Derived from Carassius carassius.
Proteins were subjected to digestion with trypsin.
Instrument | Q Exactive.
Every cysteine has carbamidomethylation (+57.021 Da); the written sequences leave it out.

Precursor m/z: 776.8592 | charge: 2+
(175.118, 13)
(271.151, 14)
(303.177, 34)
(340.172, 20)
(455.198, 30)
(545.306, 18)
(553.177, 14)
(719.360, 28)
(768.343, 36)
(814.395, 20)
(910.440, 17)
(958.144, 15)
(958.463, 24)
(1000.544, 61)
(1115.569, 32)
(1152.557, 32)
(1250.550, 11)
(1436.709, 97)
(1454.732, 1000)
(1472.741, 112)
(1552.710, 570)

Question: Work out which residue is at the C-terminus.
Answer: Arginine (R)

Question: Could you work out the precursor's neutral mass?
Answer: 1551.704 Da, from (m/z − 1.00728) × 2.

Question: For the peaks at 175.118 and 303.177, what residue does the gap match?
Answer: Between the peaks lies a gap of 128.059, matching glutamine (Q), for which the residue mass is 128.059.

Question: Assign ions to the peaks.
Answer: 1552.710: precursor | 1000.544: y8 | 768.343: precursor-NH3++ | 303.177: y2 | 1115.569: y9 | 1152.557: b10-H3PO4 | 455.198: b4-H3PO4 | 340.172: b3-H3PO4 | 545.306: y4 | 910.440: b8-H3PO4 | 553.177: b4 | 271.151: b2 | 175.118: y1 | 1250.550: b10

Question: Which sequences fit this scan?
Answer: RNS[+79.9663]DVQVEIEQR
Reliability: 99%

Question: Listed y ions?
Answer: y1, y2, y4, y8 and y9.